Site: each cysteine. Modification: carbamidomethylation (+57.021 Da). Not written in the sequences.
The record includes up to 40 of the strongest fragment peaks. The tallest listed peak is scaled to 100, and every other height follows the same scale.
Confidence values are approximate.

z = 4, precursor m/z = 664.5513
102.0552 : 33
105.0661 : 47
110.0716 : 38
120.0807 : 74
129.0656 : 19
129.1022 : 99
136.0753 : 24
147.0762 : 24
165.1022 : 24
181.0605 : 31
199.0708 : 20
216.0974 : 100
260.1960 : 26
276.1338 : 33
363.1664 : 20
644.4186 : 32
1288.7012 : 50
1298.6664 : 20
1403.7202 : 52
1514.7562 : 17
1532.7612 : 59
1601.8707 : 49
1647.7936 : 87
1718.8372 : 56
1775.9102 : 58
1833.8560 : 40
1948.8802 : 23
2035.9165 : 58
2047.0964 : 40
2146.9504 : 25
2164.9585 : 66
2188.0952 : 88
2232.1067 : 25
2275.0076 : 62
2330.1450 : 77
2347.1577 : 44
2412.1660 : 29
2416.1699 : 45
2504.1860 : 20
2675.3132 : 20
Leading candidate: SQFQESDDADEDYGRDSGPPAKKI
Est. probability: 0.99
Formula: C111H167N31O45
Calculated mass: 2654.1732 Da
Mass error: +1.1 ppm
Explained intensity: 53%
Backbone bonds with an ion: 12 of 23
Species: Mus musculus
Observed mass: 2654.176 Da
Assignments: 102.0552 -> E immonium, 120.0807 -> F immonium, 136.0753 -> Y immonium, 199.0708 -> b_2-NH3, 216.0974 -> b_2, 260.1960 -> y_2, 276.1338 -> int. QF, 363.1664 -> b_3, 1288.7012 -> y_12, 1403.7202 -> y_13, 1514.7562 -> y_14-H2O, 1532.7612 -> y_14, 1647.7936 -> y_15, 1718.8372 -> y_16, 1833.8560 -> y_17, 1948.8802 -> y_18, 2035.9165 -> y_19, 2146.9504 -> y_20-H2O, 2164.9585 -> y_20, 2275.0076 -> y_21-H2O

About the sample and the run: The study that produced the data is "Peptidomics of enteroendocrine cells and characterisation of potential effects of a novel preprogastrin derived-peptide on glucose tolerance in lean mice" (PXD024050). Taxon: Mus musculus. Sample preparation did not include digestion with a protease. Instrument for these spectra: Q Exactive.